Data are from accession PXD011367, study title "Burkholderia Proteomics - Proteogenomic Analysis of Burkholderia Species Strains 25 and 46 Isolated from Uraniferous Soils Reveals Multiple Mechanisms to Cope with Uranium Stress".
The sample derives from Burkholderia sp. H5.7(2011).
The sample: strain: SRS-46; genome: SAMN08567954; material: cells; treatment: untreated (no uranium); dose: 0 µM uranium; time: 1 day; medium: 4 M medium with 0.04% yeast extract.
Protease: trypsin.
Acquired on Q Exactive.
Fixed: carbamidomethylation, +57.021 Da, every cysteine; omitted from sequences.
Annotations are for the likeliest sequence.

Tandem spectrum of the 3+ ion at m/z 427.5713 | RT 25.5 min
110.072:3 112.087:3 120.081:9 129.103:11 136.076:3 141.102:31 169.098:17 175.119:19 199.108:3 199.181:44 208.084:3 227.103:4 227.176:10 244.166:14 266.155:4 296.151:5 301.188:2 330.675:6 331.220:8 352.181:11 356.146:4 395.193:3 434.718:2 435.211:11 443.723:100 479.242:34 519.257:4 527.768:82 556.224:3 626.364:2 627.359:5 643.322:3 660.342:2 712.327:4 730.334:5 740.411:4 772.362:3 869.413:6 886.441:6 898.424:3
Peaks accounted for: 175.119 is y1+; 331.220 is y2+; 266.155 is y4++; 660.342 is y5+; 330.675 is y5++; 395.193 is y6++; 886.441 is y7+; 443.723 is y7++; 479.242 is y8++; 527.768 is y9++; 352.181 is y9+++; 227.176 is b2+; 643.322 is y5-NH3+; 772.362 is y6-NH3+; 869.413 is y7-NH3+; 434.718 is y7-H2O++; 435.211 is y7-NH3++; 519.257 is y9-NH3++; 199.181 is a2+; 141.102 is int PA-CO; 169.098 is int PA; 199.108 is int PE-CO; 227.103 is int PE; 356.146 is int PEE; 556.224 is int PEEAE; 712.327 is int PEEAER; 112.087 is imm(R-NH3)
Matches:
* LLPAPEEAERR	99%
Mods: none
Molecular formula: C55H93N17O18
Calculated mass: 1279.6884 Da
Precursor error: +2.8 ppm
Intensity explained: 86%
Bond coverage: 8 of 10
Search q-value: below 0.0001
Observed mass: 1279.692 Da
Order not fixed by the main ion series: A8-E9